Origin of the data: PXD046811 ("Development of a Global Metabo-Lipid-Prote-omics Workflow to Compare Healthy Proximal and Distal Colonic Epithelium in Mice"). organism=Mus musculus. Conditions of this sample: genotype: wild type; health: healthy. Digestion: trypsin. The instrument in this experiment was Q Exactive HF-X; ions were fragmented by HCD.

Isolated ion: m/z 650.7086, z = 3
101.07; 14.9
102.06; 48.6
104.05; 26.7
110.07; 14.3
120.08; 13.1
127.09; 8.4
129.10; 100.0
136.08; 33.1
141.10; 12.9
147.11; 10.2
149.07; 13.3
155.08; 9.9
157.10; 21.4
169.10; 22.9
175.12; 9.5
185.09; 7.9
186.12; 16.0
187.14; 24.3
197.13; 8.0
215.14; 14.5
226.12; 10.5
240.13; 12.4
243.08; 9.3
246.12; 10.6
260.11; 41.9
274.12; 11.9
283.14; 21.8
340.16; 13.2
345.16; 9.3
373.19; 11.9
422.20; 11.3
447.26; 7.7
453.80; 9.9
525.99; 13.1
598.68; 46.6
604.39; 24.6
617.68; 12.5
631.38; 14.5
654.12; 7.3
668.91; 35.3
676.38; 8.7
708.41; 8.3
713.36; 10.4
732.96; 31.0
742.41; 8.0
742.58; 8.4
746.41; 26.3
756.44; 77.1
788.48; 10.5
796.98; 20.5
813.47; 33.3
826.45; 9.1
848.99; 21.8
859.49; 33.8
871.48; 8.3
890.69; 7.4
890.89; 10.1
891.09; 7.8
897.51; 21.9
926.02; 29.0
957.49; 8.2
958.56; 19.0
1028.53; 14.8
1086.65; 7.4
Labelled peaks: y1 at 147.11 | y4 at 447.26 | y6 at 631.38 | y7 at 746.41 | y8 at 859.49 | y9 at 958.56 | y10 at 1086.65 | y14++ at 756.44 | y15++ at 813.47 | y16++ at 848.99 | y17++ at 897.51 | y17+++ at 598.68 | y18++ at 926.02 | y18+++ at 617.68 | b2 at 157.10 | b5-NH3 at 422.20 | a2 at 129.10 | GPA internal at 226.12 | PAN internal at 283.14 | GPAN internal at 340.16 | Q immonium at 101.07
Suggested sequence: VGPANPSLQKVLDALNSVK
Est. probability: 0.99
Modifications: none
Calculated mass: 1949.0946 Da
Cleavages seen: 12 of 18
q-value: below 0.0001
Protein match: Carbonic anhydrase 1 (Ca1, P13634)
Species: Mus musculus
Neutral mass: 1949.104 Da
Order taken from the database: P6-Q9, A14-L15, N16-V18